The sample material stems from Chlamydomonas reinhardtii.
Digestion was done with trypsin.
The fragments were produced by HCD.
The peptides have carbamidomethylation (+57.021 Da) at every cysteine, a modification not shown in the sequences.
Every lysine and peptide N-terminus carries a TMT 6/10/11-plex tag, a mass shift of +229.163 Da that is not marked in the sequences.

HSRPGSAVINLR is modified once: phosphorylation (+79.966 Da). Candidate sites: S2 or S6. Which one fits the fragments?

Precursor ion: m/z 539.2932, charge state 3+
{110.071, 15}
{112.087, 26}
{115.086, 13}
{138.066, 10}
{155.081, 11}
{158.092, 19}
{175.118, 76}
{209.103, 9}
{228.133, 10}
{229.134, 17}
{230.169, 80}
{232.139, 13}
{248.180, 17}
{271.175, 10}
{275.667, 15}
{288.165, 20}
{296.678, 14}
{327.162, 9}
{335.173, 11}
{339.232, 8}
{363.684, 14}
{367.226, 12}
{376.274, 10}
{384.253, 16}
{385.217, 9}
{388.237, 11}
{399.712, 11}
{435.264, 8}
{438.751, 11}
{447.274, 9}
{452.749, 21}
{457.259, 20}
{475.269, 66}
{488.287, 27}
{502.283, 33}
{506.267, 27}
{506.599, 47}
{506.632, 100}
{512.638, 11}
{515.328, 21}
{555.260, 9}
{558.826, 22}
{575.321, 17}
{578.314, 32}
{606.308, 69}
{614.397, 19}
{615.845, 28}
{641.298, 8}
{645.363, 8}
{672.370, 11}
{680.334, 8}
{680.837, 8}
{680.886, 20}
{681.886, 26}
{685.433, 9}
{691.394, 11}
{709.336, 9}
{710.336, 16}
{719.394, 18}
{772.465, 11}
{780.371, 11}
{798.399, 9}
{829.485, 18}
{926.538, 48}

Modified at S2: HS(ph)RPGSAVINLR. The assignment to S2 agrees with y7 at 772.465, y8 at 829.485 and y9 at 926.538, while the assignment to S6 does not.

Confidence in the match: near certain, 99%
Labelled peaks:
ion	m/z
y1	175.12
y4	515.33
y5	614.40
y6	685.43
y7	772.47
y8	829.49
y9	926.54
b1	367.23
y1-NH3	158.09
y2-NH3	271.18
y3-NH3	385.22
b3-H3PO4²⁺	296.68
b7-H3PO4²⁺	452.75
b8-H3PO4²⁺	502.28
b9-H3PO4²⁺	558.83
b10-H3PO4²⁺	615.85
a1	339.23
p-H3PO4³⁺	506.63
imm(H)	110.07
imm(R-NH3)	112.09
intact tag	230.17